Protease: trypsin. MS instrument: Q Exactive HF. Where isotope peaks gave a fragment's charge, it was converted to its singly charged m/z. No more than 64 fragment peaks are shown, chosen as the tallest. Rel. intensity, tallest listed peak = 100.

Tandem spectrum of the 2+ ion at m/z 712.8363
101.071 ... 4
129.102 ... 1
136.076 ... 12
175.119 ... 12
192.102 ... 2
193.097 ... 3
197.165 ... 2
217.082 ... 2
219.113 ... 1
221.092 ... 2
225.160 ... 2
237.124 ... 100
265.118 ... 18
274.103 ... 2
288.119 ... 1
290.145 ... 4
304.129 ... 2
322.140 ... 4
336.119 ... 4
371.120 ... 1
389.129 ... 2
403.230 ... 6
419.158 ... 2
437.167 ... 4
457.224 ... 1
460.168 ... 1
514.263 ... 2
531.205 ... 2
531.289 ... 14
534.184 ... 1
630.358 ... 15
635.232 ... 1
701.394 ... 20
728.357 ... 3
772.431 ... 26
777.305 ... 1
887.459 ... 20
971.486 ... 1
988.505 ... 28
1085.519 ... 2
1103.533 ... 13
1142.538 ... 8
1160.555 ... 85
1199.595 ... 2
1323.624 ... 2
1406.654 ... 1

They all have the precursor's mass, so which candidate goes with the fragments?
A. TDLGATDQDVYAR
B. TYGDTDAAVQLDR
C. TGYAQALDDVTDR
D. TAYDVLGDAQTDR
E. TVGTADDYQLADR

Chosen: B (TYGDTDAAVQLDR). Matched ions (b and y): 3 for A, 15 for B, 5 for C, 3 for D and 3 for E.

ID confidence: 99%
Assignments: 237.12 [a2]; 1160.56 [y11]; 988.51 [y9]; 772.43 [y7]; 887.46 [y8]; 701.39 [y6]; 265.12 [b2]; 630.36 [y5]; 531.29 [y4]; 1103.53 [y10]; 175.12 [y1]; 136.08 [Y immonium]; 1142.54 [y11-H2O]; 403.23 [y3]; 322.14 [b3]; 290.15 [y2]; 437.17 [b4]; 101.07 [Q immonium]; 336.12 [internal-YGD]; 193.10 [internal-YG-CO]; 274.10 [internal-GDT]; 221.09 [internal-YG]; 304.13 [b3-H2O]; 1323.62 [y12]; 389.13 [internal-GDTD]; 419.16 [b4-H2O]; 217.08 [internal-DT]; 1085.52 [y10-H2O]; 514.26 [y4-NH3]; 971.49 [y9-NH3]; 635.23 [b6-H2O]; 777.31 [b8-H2O]; 288.12 [internal-TDA]